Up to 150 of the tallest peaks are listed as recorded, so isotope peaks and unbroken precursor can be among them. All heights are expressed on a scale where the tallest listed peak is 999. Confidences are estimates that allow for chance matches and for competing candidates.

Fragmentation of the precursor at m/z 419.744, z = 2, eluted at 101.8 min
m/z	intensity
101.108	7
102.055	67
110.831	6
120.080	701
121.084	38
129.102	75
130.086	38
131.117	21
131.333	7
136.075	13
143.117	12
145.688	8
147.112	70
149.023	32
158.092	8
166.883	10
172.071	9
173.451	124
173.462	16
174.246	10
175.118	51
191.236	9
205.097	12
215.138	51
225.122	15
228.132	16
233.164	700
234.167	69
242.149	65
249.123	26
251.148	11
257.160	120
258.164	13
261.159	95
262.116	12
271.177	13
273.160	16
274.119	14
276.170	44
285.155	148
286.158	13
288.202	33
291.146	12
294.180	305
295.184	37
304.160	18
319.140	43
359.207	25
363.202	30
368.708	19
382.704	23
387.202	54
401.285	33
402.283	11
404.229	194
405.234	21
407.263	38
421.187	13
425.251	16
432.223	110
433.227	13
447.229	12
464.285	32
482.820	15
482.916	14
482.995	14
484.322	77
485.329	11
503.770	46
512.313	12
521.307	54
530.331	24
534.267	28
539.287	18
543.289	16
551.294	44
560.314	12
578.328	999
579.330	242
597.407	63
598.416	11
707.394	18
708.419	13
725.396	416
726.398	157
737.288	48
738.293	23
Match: LFGGGLFK (secure)
Calculated mass: 837.4749 Da
Intensity explained: 76%
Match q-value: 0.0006
Ion assignments: y1 147.112, y2 294.180, y3 407.263, y4 464.285, y5 521.307, y6 578.328, y7 725.396, y7^2 363.202, b2 261.159, b5 432.223, y1-H2O 129.102, y1-NH3 130.086, y2-H2O 276.170, a2 233.164, a5 404.229, int(GGG) 172.071, int(FG) 205.097, int(GGL) 228.132, int(FGG) 262.116, int(GGGL) 285.155, int(FGGG) 319.140, immonium K 101.108, immonium F 120.080, immonium F+i 121.084, a2+i 234.167, int(GGGL)+i 286.158, y2+i 295.184, a5+i 405.234, b5+i 433.227, y6+i 579.330, y7+i 726.398

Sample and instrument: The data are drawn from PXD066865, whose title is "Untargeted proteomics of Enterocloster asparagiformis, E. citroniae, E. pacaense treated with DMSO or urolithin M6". The sample: material: cell lysate; treatment: vehicle (DMSO); time: 4 h. Enzymatic digestion was performed using trypsin. The experiment used Orbitrap Fusion as its mass spectrometer.